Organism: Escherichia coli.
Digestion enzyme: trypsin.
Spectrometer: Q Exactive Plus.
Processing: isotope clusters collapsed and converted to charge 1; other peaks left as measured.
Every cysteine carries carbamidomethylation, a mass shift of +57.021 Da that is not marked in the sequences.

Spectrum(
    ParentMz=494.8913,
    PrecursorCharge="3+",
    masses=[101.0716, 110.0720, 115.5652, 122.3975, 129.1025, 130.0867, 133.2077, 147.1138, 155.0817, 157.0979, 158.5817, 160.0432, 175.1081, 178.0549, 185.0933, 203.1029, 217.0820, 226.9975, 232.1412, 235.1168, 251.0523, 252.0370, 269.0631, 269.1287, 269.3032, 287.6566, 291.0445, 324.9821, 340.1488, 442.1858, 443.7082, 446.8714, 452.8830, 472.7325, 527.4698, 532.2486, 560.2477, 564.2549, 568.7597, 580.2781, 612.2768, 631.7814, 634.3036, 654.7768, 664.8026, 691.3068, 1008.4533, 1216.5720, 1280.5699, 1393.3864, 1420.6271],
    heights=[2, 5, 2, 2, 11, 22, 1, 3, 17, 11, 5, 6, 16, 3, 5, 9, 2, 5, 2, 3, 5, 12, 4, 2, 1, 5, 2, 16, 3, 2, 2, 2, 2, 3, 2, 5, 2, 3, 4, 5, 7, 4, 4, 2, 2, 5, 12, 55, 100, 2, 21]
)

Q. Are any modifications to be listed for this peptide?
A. Yes, modified as follows: oxidation on M8.

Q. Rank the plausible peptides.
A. TTGSQATM(ox)DERNR (confidence 99%)

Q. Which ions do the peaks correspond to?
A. y11 at 1280.5699, y11-CH4SO at 1216.5720, a2 at 175.1081, y8 at 1008.4533, b2 at 203.1029, y10++ at 612.2768, y10-CH4SO++ at 580.2781, y12++ at 691.3068, b2-H2O at 185.0933, y4++ at 287.6566, y9++ at 568.7597, y11-H2O++ at 631.7814, y9-NH3++ at 560.2477, b12++ at 654.7768, imm(Q) at 101.0716

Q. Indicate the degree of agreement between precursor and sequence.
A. The computed m/z is 494.8916; the error is therefore -0.5 ppm.

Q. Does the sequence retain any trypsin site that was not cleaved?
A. The count is 1, after R11.